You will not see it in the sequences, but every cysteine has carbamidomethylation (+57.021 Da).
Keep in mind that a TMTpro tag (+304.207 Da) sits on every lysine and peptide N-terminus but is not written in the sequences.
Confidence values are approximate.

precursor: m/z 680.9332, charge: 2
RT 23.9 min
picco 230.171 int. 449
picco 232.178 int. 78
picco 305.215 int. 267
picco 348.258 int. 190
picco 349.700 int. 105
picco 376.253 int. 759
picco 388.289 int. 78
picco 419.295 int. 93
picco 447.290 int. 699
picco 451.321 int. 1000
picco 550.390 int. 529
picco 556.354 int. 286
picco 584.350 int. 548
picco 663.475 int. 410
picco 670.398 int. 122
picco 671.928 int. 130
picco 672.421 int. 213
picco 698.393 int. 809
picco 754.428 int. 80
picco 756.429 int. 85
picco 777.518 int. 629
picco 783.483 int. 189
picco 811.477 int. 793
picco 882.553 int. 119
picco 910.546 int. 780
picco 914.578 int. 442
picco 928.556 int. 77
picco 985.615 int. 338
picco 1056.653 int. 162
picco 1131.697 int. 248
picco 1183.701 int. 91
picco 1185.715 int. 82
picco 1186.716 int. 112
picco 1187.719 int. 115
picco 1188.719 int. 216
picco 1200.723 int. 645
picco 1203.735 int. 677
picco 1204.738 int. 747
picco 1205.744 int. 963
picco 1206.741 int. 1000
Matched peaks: 451.321 is y(1) | 550.390 is y(2) | 663.475 is y(3) | 777.518 is y(4) | 914.578 is y(5) | 985.615 is y(6) | 376.253 is b(1) | 447.290 is b(2) | 584.350 is b(3) | 698.393 is b(4) | 349.700 is b(4)²⁺ | 811.477 is b(5) | 910.546 is b(6) | 348.258 is a(1) | 419.295 is a(2) | 556.354 is a(3) | 670.398 is a(4) | 783.483 is a(5) | 882.553 is a(6) | 671.928 is prec-H2O²⁺ | 672.421 is prec-NH3²⁺ | 305.215 is intact tag
Top hit: AAHNLVK (99%)
Modifications: only the fixed ones | Calculated mass: 1359.8484 Da | Mass error: +2.6 ppm | Explained intensity: 62% | Bond coverage: 6 of 6 | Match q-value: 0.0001 | From protein: ATP-dependent 6-phosphofructokinase, muscle type (Pfkm, P47857) | Residues: 101-107 | Taxon: Mus musculus | Precursor neutral mass: 1359.852 Da

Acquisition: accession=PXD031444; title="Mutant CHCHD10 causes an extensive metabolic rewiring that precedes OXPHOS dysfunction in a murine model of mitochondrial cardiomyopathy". The sample was taken from Mus musculus. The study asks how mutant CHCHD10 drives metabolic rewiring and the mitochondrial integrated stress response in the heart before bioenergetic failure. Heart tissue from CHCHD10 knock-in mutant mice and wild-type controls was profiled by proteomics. The sample: material: heart. Proteins were digested with trypsin. The measurements used Orbitrap Fusion Lumos as the mass spectrometer and HCD for fragmentation.